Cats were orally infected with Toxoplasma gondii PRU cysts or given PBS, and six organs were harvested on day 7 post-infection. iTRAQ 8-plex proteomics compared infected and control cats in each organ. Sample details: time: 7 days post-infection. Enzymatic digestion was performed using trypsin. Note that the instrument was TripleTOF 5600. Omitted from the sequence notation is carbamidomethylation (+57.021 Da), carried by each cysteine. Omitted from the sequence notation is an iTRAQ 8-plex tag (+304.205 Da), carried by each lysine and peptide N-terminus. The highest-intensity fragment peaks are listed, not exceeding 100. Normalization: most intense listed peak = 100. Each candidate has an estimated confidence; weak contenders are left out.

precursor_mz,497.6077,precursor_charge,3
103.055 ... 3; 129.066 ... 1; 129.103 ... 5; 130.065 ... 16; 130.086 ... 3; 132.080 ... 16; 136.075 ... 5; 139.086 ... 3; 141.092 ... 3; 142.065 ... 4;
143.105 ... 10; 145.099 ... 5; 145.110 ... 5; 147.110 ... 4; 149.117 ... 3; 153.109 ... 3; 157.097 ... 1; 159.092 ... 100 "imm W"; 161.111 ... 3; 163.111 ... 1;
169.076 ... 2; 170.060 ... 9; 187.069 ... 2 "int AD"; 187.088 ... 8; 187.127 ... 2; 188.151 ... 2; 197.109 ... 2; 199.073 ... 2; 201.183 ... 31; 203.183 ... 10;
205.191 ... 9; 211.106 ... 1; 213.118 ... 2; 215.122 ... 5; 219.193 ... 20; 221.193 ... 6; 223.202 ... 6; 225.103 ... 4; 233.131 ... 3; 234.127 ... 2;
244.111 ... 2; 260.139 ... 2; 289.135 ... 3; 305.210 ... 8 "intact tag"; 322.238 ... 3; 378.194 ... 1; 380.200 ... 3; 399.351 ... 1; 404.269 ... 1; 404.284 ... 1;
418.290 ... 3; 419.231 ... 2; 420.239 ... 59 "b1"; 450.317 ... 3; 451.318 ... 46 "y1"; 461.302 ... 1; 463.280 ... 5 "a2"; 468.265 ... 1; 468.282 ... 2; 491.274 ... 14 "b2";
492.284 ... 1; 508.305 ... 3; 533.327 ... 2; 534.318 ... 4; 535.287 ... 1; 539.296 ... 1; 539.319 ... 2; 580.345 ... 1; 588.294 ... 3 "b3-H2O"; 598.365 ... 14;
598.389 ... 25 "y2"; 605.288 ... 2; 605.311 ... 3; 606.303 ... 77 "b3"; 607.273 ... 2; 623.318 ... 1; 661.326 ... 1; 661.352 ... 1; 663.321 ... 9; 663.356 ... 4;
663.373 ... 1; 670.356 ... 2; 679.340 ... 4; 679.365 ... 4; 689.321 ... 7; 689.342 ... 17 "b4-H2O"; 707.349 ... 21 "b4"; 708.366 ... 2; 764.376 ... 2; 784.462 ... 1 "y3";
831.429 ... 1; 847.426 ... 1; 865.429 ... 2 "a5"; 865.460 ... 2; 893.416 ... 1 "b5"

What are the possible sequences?
DADTWFK (99%)